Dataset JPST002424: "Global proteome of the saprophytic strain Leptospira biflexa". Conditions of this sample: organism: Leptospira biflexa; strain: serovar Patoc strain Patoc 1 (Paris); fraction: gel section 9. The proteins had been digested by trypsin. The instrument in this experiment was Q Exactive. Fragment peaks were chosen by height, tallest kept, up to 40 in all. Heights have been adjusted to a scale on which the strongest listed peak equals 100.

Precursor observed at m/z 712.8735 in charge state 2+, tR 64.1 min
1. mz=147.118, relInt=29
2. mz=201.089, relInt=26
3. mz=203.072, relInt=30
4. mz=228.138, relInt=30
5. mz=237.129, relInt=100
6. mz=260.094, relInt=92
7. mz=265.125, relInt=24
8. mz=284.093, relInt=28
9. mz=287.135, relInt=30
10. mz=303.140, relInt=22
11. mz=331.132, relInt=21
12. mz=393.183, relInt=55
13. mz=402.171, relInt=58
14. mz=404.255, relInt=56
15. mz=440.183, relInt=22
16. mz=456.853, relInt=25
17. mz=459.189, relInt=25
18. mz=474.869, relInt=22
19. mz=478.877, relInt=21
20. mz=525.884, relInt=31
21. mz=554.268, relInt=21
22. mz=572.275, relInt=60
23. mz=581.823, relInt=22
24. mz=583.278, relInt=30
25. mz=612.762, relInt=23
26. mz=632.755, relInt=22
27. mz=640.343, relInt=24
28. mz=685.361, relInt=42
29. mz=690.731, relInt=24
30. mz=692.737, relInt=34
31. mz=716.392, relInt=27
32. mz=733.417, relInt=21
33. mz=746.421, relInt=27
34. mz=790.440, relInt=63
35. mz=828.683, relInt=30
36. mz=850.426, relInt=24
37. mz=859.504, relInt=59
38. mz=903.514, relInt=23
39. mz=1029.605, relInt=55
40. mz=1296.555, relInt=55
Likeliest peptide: TYQEIGTDIGLSK - high, 99%
Modified residues: none; Calculated monoisotopic mass: 1423.7195 Da; Mass error: +9.1 ppm; Backbone bonds with an ion: 7 of 12; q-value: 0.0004; Observed mass: 1423.732 Da
Peaks accounted for: 147.118 [y1] | 237.129 [a2] | 265.125 [b2] | 393.183 [b3] | 404.255 [y4] | 716.392 [y7-NH3] | 733.417 [y7] | 790.440 [y8] | 903.514 [y9]